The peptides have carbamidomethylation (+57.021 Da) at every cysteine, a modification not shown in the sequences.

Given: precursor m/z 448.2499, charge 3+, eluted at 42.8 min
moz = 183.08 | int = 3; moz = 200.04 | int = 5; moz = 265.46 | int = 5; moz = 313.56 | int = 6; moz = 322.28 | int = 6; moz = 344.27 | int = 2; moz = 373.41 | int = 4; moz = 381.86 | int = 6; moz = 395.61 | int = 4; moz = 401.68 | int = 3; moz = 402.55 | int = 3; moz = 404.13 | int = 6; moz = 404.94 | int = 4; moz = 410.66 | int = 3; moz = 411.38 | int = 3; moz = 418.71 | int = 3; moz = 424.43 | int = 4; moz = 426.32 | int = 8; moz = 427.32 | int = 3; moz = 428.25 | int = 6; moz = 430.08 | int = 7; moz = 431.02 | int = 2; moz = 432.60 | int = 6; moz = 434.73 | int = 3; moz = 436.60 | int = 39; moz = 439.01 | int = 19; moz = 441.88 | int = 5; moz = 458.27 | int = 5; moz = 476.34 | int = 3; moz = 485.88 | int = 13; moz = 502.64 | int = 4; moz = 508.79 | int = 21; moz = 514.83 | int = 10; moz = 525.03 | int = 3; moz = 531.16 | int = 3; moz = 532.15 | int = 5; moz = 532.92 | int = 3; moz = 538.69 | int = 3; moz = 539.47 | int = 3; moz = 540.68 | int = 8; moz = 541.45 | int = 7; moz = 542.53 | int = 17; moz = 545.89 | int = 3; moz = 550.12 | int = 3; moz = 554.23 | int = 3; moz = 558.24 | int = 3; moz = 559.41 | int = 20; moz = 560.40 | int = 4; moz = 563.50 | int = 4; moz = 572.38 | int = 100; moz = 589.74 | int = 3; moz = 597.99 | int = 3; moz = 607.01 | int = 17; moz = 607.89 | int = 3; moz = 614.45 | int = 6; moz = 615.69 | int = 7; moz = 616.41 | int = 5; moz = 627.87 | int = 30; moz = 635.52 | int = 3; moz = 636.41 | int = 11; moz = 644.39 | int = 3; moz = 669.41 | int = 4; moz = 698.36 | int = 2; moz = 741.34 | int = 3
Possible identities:
* AQDIIDKNNALK [99%]
Modifications: none
Molecular formula: C57H99N17O20
Calculated monoisotopic mass: 1341.7252 Da
Precursor mass error: +2.0 ppm
Protein: Peptide chain release factor 2 (prfB, Q99VM1)
Protein's organism: Staphylococcus aureus
Order not shown by the fragments: I4-K7, N8-A10, L11-K12
Peak labels: y10++ = 572.38 | y5+ = 559.41 | b10++ = 542.53 | y11++ = 636.41 | y9++ = 514.83 | y5+ M+1 = 560.40

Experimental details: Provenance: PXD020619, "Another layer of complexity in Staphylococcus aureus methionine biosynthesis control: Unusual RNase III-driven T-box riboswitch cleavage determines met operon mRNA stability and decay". Material from Staphylococcus aureus subsp. aureus str. Newman was analysed. Protease used: trypsin. Fragmentation | CID. Expect fragment mass errors of up to 0.5 m/z.